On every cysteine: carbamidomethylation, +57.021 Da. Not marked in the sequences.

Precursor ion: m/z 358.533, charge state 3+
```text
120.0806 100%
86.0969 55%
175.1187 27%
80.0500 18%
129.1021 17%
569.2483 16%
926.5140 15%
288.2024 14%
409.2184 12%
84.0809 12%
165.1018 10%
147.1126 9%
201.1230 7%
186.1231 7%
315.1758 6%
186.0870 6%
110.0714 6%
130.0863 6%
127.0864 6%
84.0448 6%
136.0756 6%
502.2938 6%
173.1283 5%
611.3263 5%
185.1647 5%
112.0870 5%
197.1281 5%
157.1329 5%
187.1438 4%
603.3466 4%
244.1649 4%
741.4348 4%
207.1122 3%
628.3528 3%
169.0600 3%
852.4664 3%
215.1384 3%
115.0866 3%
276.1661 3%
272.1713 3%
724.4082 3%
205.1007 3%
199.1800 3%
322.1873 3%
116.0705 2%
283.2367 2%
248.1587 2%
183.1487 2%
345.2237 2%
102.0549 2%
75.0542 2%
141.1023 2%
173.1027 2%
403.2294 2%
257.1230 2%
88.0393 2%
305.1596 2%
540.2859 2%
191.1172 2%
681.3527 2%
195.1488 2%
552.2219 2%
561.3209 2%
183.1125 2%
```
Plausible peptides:
  FGQLAERPR | confident, 99%
Modifications: none
Formula: C47H76N16O13
Calculated mass: 1072.5778 Da
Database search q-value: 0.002
Protein's organism: Schistosoma mansoni
Order taken from the database: G2-Q3, A5-R7
Explained peaks: 84.0448: immonium E-H2O; 86.0969: immonium L/I; 102.0549: immonium E; 112.0870: immonium R-NH3; 120.0806: immonium F; 175.1187: y1; 186.0870: int. GQ; 272.1713: y2; 305.1596: a3; 540.2859: y4-NH3; 611.3263: y5-NH3; 628.3528: y5; 724.4082: y6-NH3; 741.4348: y6; 852.4664: y7-NH3; 926.5140: y8

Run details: Source species: Schistosoma mansoni. The sample: material: male head; time: adult, 45 days after mouse infection; sex: male. Digestion of the proteins employed trypsin.